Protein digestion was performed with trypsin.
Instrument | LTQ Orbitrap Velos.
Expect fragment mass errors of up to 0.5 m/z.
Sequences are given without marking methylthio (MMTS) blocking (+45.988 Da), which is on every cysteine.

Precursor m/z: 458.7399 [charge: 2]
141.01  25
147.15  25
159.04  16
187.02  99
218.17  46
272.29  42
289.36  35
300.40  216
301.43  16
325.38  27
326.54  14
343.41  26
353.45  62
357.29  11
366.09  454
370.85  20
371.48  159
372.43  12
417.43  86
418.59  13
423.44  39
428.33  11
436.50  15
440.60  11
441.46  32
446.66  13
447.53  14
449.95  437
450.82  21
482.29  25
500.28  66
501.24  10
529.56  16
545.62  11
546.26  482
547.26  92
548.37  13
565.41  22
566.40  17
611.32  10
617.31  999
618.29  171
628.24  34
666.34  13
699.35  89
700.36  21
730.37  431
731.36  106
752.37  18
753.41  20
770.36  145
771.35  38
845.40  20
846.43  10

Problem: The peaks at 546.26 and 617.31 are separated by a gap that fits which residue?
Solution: It works out to 71.05, which fits alanine (A) (residue mass 71.04).

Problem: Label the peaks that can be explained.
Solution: 147.15 y1 | 187.02 b2 | 218.17 y2 | 289.36 y3 | 300.40 b3 or y6-H2O^2 | 366.09 y7^2 | 371.48 b4 | 372.43 b4 M+1 | 417.43 y4 | 418.59 y4 M+1 | 423.44 y8^2 | 449.95 prec-H2O^2 | 482.29 b5-H2O | 500.28 b5 | 501.24 b5 M+1 | 546.26 y5 | 547.26 y5 M+1 | 617.31 y6 | 618.29 y6 M+1 | 628.24 b6 | 699.35 b7 | 700.36 b7 M+1 | 730.37 y7 | 731.36 y7 M+1 | 753.41 b8-NH3 | 770.36 b8 | 771.35 b8 M+1 | 845.40 y8 | 846.43 y8 M+1

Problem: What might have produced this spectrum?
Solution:
1. ADIAEQAAK, 99%

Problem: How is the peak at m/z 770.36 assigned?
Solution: The annotation at m/z 770.36 is b8, which stands for the first 8 residues (ADIAEQAA), charge 1+.

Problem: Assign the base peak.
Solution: Ion: y6. m/z: 617.31. Corresponds to the last 6 residues (AEQAAK), charge 1+.

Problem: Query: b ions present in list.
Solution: b2, b4, b5, b6, b7 and b8.